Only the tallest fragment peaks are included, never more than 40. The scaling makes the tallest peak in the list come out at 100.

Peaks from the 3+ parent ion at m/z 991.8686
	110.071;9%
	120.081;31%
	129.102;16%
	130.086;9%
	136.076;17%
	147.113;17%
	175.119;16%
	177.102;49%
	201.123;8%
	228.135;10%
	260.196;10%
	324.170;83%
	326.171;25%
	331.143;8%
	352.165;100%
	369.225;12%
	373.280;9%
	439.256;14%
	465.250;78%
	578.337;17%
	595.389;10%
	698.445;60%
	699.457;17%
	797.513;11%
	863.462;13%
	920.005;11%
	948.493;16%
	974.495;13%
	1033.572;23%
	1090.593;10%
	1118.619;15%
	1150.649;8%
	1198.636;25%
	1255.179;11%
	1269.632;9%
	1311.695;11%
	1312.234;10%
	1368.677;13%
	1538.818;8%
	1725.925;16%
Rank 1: (+57.02)-FFLLC(+57.02)GLGGIISC(+57.02)GTTHTALVPLDLIK (prob. 0.40)
Fragment annotation: H immonium = 110.07 | F immonium = 120.08 | y1-H2O = 129.10 | y1-NH3 = 130.09 | y1 = 147.11 | a1 = 177.10 | internal-IS = 201.12 | internal-GLG = 228.14 | y2 = 260.20 | a2 = 324.17 | internal-PLD = 326.17 | internal-LC(+57.02)G = 331.14 | b2 = 352.17 | y3 = 373.28 | internal-PLDL = 439.26 | b3 = 465.25 | b4 = 578.34 | y6 = 698.45 | y7 = 797.51 | y16^2+ = 863.46 | y17^2+ = 920.01 | y20^2+ = 1033.57 | y22^2+ = 1118.62 | y23^2+ = 1198.64 | y24^2+ = 1255.18 | y16 = 1725.93

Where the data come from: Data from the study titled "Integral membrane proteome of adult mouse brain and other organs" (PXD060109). The biological material was derived from Mus musculus. Sample details: genotype: wild type; material: skeletal muscle; extract: integral membrane fraction (carbonate-extracted); time: adult. Digest: trypsin.